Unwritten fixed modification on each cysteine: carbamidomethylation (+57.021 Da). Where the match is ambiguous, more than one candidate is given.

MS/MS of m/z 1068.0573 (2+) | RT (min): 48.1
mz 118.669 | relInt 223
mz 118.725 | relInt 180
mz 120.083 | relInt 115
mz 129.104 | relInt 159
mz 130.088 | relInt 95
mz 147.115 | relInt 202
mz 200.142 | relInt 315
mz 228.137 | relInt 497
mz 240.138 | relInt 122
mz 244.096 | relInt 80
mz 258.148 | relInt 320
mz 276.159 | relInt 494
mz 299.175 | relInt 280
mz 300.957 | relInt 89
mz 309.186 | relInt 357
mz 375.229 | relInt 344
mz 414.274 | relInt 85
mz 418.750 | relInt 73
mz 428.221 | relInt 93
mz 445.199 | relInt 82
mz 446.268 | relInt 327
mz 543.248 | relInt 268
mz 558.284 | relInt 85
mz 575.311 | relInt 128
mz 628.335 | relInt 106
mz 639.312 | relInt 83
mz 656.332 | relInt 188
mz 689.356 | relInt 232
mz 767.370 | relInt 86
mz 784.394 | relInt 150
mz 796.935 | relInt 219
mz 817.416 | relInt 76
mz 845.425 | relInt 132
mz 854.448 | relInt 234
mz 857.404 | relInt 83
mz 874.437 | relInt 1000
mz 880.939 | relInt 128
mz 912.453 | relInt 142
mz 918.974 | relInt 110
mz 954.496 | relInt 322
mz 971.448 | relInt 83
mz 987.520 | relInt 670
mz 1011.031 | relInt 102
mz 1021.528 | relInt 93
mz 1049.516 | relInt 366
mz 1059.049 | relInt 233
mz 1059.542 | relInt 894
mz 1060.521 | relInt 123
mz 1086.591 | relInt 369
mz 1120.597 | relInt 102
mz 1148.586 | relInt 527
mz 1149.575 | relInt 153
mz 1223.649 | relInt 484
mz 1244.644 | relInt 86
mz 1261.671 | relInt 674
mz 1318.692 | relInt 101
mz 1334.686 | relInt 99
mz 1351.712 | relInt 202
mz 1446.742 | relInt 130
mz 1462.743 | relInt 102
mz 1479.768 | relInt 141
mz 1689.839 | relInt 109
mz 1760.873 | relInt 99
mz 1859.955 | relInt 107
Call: NLAEDLQQHVIGQNEAVEK (prob. 0.99)
Mods: none
Molecular formula: C90H147N27O33
Error: +16.2 ppm
Explained intensity: 88%
Backbone bonds with an ion: 18 of 18
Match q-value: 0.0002
Species: Carnobacterium maltaromaticum
Annotated peaks:
874.44  y8
1059.54  prec-NH3^2
1261.67  b11
987.52  y9
1148.59  b10
228.14  b2
276.16  y2
1223.65  y11
1086.59  y10
1049.52  b9
375.23  y3
446.27  y4
954.50  y17^2
258.15  y2-H2O
200.14  a2
299.18  b3
543.25  b5
854.45  y15^2
1059.05  prec-H2O^2
689.36  y6
796.94  y14^2
147.12  y1
1351.71  y12
656.33  b6
129.10  y1-H2O
784.39  b7
912.45  b8
1479.77  y13
845.43  b15^2
1446.74  b13
880.94  b16^2
575.31  y5
918.97  y16^2
1689.84  b15
1859.96  b17
628.34  a6
1120.60  a10
1462.74  y13-NH3
1011.03  y18^2
1318.69  b12
1760.87  b16
1334.69  y12-NH3
130.09  y1-NH3
428.22  b4
767.37  b7-NH3
1244.64  b11-NH3
558.28  y5-NH3
857.40  y8-NH3
639.31  b6-NH3
244.10  NE internal
817.42  y7

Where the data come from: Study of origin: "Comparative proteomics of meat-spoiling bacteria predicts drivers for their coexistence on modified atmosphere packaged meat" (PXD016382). Recorded for this sample: material: bacterial cells; medium: meat simulation medium; time: exponential growth phase. Protease: trypsin. Spectra from Q Exactive HF-X, fragmentation method HCD.